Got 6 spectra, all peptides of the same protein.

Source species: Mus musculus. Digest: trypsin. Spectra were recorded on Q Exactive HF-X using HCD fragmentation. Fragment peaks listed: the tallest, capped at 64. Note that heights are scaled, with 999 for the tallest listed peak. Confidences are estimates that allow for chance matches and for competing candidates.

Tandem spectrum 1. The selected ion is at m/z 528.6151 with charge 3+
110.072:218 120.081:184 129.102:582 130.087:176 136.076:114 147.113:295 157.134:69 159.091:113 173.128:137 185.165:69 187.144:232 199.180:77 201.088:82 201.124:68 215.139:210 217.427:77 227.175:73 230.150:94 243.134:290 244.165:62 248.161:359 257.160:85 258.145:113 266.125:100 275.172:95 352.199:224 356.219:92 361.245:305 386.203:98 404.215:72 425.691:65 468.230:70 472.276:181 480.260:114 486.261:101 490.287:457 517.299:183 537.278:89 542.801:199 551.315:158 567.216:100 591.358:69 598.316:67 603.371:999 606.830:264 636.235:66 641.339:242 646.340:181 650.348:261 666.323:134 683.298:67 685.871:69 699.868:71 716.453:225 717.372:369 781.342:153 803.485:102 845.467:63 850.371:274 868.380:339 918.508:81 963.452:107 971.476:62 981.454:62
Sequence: TLHQGEDSLLELTK - 99%
Identified fragments: 110.072 = imm H, 129.102 = y1-H2O, 130.087 = y1-NH3, 147.113 = y1, 173.128 = internal-SL-CO, 187.144 = a2, 199.180 = internal-LL-CO, 201.124 = internal-SL, 215.139 = b2, 227.175 = internal-LL, 230.150 = y2-H2O, 243.134 = internal-LE, 248.161 = y2, 266.125 = internal-HQ, 352.199 = b3, 356.219 = internal-LLE, 361.245 = y3, 425.691 = b8-H2O++, 472.276 = y4-H2O, 480.260 = b4, 490.287 = y4, 537.278 = b5, 603.371 = y5, 666.323 = b6, 716.453 = y6, 781.342 = b7, 803.485 = y7, 850.371 = b8-H2O, 868.380 = b8, 918.508 = y8, 963.452 = b9-H2O

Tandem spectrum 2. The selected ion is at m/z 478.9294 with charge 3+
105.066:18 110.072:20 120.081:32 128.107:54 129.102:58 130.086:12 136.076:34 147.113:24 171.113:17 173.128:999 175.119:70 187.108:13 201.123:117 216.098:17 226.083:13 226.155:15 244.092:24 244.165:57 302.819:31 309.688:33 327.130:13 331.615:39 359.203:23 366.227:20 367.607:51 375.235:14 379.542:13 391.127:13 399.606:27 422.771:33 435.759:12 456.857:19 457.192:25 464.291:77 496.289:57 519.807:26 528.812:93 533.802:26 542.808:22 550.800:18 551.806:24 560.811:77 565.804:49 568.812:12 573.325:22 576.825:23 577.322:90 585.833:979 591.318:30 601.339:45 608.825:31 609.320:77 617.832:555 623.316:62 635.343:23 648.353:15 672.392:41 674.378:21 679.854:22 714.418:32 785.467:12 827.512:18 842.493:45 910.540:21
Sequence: SINEM[Oxidation]LLSRLSR - 99%
Identified fragments: 173.128 = a2, 175.119 = y1, 201.123 = b2, 216.098 = internal-NE-CO, 226.083 = internal-NE-H2O, 244.092 = internal-NE, 309.688 = y5++, 366.227 = y6++, 375.235 = y3, 391.127 = internal-NEM[Oxidation], 422.771 = y7++, 464.291 = y8-CH4SO++, 496.289 = y8++, 528.812 = y9-CH4SO++, 551.806 = y9-H2O++, 560.811 = y9++, 585.833 = y10-CH4SO++, 601.339 = y5-NH3, 608.825 = y10-H2O++, 609.320 = y10-NH3++, 617.832 = y10++, 674.378 = y11++, 827.512 = y7-NH3

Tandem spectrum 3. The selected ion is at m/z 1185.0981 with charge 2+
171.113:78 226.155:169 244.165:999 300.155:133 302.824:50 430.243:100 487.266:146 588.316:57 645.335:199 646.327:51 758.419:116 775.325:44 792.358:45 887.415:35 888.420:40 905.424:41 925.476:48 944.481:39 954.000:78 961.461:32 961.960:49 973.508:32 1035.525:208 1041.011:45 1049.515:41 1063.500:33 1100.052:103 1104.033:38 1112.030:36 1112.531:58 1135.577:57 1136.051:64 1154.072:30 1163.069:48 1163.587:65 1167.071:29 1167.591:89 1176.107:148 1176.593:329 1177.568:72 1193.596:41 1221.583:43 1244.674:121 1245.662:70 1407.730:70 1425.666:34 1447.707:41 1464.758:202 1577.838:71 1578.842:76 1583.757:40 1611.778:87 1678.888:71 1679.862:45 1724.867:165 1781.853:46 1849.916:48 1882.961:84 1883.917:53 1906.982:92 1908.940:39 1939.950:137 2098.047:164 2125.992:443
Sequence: VAEYGGNTLGYGSRSVLGTGWPK - 99%
Identified fragments: 171.113 = b2, 226.155 = y2-H2O, 244.165 = y2, 300.155 = b3, 430.243 = y3, 487.266 = y4, 588.316 = y5, 645.335 = y6, 758.419 = y7, 775.325 = b8-NH3, 792.358 = b8, 887.415 = b9-H2O, 888.420 = b9-NH3, 905.424 = b9, 925.476 = y18++, 954.000 = y19++, 961.461 = b20-H2O++, 961.960 = b20-NH3++, 1035.525 = y20++, 1063.500 = b21++, 1100.052 = y21++, 1112.030 = b22++, 1112.531 = b22++ isotope, 1135.577 = y22++, 1176.107 = precursor-H2O++, 1176.593 = precursor-NH3++, 1244.674 = y12, 1407.730 = y13, 1425.666 = b14, 1447.707 = y14-NH3, 1464.758 = y14, 1577.838 = y15, 1578.842 = y15 isotope, 1611.778 = b16, 1678.888 = y16, 1724.867 = b17, 1781.853 = b18, 1882.961 = b19, 1906.982 = y19, 1939.950 = b20, 2098.047 = a21, 2125.992 = b21

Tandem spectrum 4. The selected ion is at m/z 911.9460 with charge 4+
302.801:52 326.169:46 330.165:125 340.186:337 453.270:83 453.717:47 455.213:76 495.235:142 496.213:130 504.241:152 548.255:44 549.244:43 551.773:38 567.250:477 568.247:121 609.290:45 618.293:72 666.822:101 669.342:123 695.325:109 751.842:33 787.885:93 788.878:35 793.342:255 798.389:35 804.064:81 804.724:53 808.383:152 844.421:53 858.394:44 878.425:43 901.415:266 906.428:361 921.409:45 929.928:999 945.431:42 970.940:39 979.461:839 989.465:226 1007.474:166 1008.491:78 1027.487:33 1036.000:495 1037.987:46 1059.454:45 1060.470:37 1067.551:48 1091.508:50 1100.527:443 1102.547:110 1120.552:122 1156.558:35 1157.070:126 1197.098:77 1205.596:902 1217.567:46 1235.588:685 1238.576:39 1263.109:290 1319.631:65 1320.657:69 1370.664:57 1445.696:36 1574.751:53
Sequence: TADHAAPEITLDPLEIVGGEIRASENSYFCQAAR - 99%
Identified fragments: 326.169 = internal-LDP, 330.165 = internal-TLD, 340.186 = internal-PEI, 453.270 = internal-PLEI, 453.717 = b9++, 455.213 = internal-DPLE, 495.235 = b10-H2O++, 496.213 = b5, 504.241 = b10++, 548.255 = y5, 549.244 = b6-H2O, 551.773 = b11-H2O++, 567.250 = b6, 609.290 = b12-H2O++, 618.293 = b12++, 666.822 = b13++, 669.342 = internal-PEITLD, 695.325 = y6, 751.842 = y13++, 787.885 = b15++, 793.342 = b8, 804.064 = y22+++, 808.383 = y14++, 844.421 = b16++, 858.394 = y7, 901.415 = y16++, 906.428 = b9, 921.409 = y17-NH3++, 929.928 = y17++, 945.431 = y8, 970.940 = y18-NH3++, 979.461 = y18++, 989.465 = b10-H2O, 1007.474 = b10, 1027.487 = y19-NH3++, 1036.000 = y19++, 1059.454 = y9, 1091.508 = y20-H2O++, 1100.527 = y20++, 1102.547 = b11-H2O, 1120.552 = b11, 1157.070 = y21++, 1205.596 = y22++, 1217.567 = b12-H2O, 1235.588 = b12, 1263.109 = y23++, 1319.631 = y24++, 1574.751 = b15

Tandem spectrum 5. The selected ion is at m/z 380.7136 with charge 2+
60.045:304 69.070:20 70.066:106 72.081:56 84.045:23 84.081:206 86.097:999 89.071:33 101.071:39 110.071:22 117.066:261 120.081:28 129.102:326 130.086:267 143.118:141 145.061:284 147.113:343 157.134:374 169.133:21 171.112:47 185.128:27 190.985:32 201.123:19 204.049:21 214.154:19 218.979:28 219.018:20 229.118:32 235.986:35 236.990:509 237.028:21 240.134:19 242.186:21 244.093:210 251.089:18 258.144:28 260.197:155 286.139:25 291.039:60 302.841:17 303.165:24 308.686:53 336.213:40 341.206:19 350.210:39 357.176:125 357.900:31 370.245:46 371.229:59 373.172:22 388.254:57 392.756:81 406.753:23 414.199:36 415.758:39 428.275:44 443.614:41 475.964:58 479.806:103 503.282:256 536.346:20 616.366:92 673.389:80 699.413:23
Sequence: SGLDQIK - 99%
Identified fragments: 60.045 = a1, 84.045 = imm Q-NH3, 84.081 = imm K-NH3, 86.097 = imm L/I, 101.071 = imm Q, 117.066 = a2, 129.102 = y1-H2O, 130.086 = y1-NH3, 143.118 = internal-GL-CO, 145.061 = b2, 147.113 = y1, 171.112 = internal-GL, 201.123 = internal-LD-CO, 229.118 = internal-LD, 240.134 = b3-H2O, 242.186 = y2-H2O, 244.093 = internal-DQ, 258.144 = b3, 260.197 = y2, 286.139 = internal-GLD, 308.686 = y5++, 357.176 = internal-LDQ, 370.245 = y3-H2O, 371.229 = y3-NH3, 373.172 = b4, 388.254 = y3, 414.199 = internal-GLDQ, 503.282 = y4, 616.366 = y5, 673.389 = y6

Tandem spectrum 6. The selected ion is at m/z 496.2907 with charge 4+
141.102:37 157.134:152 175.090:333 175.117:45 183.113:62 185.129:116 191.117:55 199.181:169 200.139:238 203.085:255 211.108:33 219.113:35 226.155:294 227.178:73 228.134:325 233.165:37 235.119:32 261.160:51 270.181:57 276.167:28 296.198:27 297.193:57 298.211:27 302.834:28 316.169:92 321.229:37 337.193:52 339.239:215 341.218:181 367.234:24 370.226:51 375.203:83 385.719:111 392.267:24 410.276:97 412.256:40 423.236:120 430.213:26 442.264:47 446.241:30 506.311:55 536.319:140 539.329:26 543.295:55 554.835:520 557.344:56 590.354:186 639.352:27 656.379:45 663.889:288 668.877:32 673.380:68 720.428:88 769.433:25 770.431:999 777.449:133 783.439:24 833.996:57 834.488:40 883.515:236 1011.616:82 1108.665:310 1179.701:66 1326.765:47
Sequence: MALLNIFAPKLPHLFTR - 99%
Identified fragments: 157.134 = internal-AL-CO, 175.090 = a2, 175.117 = y1, 185.129 = internal-AL, 191.117 = internal-FA-CO, 199.181 = internal-LL-CO, 200.139 = internal-LN-CO, 203.085 = b2, 219.113 = internal-FA, 226.155 = internal-PK, 227.178 = internal-LL, 228.134 = internal-LN, 233.165 = internal-IF-CO, 235.119 = internal-PH, 261.160 = internal-IF, 276.167 = y2, 297.193 = internal-APK, 298.211 = internal-ALL, 316.169 = b3, 337.193 = y5++, 339.239 = internal-PKL, 341.218 = internal-LLN, 370.226 = y9+++, 375.203 = internal-NIF, 385.719 = y6++, 410.276 = internal-APKL, 412.256 = internal-ALLN, 423.236 = y3, 442.264 = y7++, 446.241 = internal-NIFA, 506.311 = y8++, 536.319 = y4, 543.295 = b5, 554.835 = y9++, 590.354 = y10++, 639.352 = b6-NH3, 656.379 = b6, 663.889 = y11++, 673.380 = y5, 720.428 = y12++, 770.431 = y6, 777.449 = y13++, 833.996 = y14++, 883.515 = y7, 1011.616 = y8, 1108.665 = y9, 1179.701 = y10, 1326.765 = y11

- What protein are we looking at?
  HECT domain E3 ubiquitin protein ligase 4 (Hectd4, E9Q2E4).